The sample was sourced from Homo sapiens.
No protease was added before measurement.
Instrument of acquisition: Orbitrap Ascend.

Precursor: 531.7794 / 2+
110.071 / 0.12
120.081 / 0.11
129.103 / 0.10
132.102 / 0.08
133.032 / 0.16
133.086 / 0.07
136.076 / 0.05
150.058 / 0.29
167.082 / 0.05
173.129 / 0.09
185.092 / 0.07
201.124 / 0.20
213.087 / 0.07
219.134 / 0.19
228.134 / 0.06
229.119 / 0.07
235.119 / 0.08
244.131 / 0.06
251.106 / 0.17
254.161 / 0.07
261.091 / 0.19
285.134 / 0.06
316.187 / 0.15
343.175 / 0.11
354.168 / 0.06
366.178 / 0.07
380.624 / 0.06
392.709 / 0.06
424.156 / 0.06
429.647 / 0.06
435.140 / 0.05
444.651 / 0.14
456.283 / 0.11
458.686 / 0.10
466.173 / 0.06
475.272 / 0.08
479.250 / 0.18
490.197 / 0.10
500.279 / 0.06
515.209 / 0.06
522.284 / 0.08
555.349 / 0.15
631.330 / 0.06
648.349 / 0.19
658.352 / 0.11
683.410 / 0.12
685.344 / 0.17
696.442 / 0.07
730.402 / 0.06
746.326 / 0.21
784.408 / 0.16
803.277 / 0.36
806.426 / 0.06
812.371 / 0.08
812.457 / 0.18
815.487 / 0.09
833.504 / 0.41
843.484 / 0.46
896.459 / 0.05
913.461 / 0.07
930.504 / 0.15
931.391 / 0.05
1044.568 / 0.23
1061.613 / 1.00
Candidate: KDIVVQETM (fairly high, 90%)
Modifications: none | Monoisotopic mass: 1061.5427 Da | Precursor mass error: +1.5 ppm | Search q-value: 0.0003 | From protein: Calumenin (CALU, O43852) | Residues: 189-197 | Measured neutral mass: 1061.544 Da
Peak labels: y1 150.058; b2 244.131; y2 251.106; b4 456.283; y4-H2O 490.197; b5 555.349; b6 683.410; b7 812.457; b8-NH3 896.459
Probably mixed in: DIHHKVLSL (2+, m/z 531.31): y1 132.102; y2 219.134; b2 229.119; b3 366.178; b5 631.330; y6 696.442; b6 730.402; y7 833.504; b7 843.484